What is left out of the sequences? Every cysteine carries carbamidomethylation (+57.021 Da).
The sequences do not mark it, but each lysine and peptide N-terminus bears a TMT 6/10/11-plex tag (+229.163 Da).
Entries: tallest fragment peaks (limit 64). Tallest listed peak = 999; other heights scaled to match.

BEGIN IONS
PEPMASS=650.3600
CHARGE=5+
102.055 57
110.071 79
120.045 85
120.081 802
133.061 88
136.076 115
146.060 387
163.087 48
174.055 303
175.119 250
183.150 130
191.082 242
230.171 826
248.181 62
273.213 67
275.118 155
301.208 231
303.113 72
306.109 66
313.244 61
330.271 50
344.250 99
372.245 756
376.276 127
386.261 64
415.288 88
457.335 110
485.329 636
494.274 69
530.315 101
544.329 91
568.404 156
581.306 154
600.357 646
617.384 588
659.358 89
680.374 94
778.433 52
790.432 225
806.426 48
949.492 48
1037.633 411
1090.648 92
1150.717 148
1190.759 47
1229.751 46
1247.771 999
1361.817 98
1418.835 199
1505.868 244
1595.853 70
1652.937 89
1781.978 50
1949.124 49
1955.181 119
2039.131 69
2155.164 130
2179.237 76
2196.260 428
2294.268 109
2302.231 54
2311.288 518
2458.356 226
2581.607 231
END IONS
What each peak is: y1 +R 175.119, y4 +FAT 494.274, y5 +S 581.306, y6 +V 680.374, y7 +K 1037.633, y8 +I 1150.717, y9 +P 1247.771, y10 +N 1361.817, y11 +G 1418.835, y12 +S 1505.868, y13 +F 1652.937, y14 +E 1781.978, y16 +GK 2196.260, y17 +D 2311.288, y18 +F 2458.356, b1 +A 301.208, b2 +A 372.245, b3 +I 485.329, b4 +D 600.357, b5 +W[+3.9949] 790.432, b10 1595.853, y9-H2O 1229.751, y16-NH3 2179.237, y17-NH3 2294.268, a1 273.213, a2 344.250, a3 457.335, int DW[+3.9949] 306.109, int GK 415.288, int DGK 530.315, int GKE 544.329, int PIK 568.404, int DGKE 659.358, E immonium 102.055, F immonium 120.081, whole tag 230.171
Interpretation: AAIDW[+3.9949]FDGKEFSGNPIKVSFATR
Assignment confidence: 90%
Mods: oxidation to kynurenine on W5
Precursor mass error: -0.3 ppm
Explained intensity: 72%
Protein match: RNA-binding protein FUS (FUS, P35637)
Residues: 349-371
Organism: Homo sapiens
Precursor neutral mass: 3246.764 Da
Order taken from the database: G8-K9, F20-T22

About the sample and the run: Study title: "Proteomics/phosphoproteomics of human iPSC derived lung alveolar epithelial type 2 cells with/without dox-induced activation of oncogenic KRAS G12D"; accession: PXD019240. Sampled organism(s): Homo sapiens. Sample conditions: strain: iPSC line with NKX2-1 GFP and SFTPC tdTomato reporters; material: iPSC-derived alveolar epithelial type 2 cells; genotype: doxycycline-inducible KRAS G12D in AAVS1; extract: whole proteome; tmt mix: doxycycline vs vehicle. The proteins had been digested by trypsin. Data acquired on Q Exactive HF-X. Multiply charged fragments may be listed at their singly charged m/z, since the data were charge-deconvoluted.